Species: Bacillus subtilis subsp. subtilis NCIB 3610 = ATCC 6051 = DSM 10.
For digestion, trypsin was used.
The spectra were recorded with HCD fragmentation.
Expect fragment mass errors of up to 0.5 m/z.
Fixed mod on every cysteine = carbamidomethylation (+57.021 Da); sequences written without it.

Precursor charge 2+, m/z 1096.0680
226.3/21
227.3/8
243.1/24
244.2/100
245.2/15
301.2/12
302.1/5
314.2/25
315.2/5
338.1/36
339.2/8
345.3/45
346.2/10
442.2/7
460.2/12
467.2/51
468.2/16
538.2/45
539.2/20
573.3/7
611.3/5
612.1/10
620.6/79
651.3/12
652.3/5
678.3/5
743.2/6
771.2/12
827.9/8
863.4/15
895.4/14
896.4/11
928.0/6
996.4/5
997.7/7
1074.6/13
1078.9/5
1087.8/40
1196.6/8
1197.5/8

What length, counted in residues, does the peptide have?
Number of residues: 20.

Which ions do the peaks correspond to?
y2-H2O+ (226.3), y2+ (244.2), b3+ (338.1), y3+ (345.3), y4-H2O+ (442.2), y4+ (460.2), b4+ (467.2), b4+ 13C (468.2), b5+ (538.2), b5+ 13C (539.2), y5+ (573.3), y11-H2O++ (611.3), y11++ (620.6), b6+ (651.3), b6+ 13C (652.3), y7+ (743.2), y14++ (771.2), y16++ (863.4)

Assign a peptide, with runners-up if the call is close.
(-17.03)-QILEAIGEDPNREGLLDTPK, secure

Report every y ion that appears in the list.
y2, y3, y4, y5, y7, y11, y14 and y16.

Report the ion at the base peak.
Peak m/z 244.2 -> y2+: the last 2 residues (PK), charge 1+.

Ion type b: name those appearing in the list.
b3, b4, b5 and b6.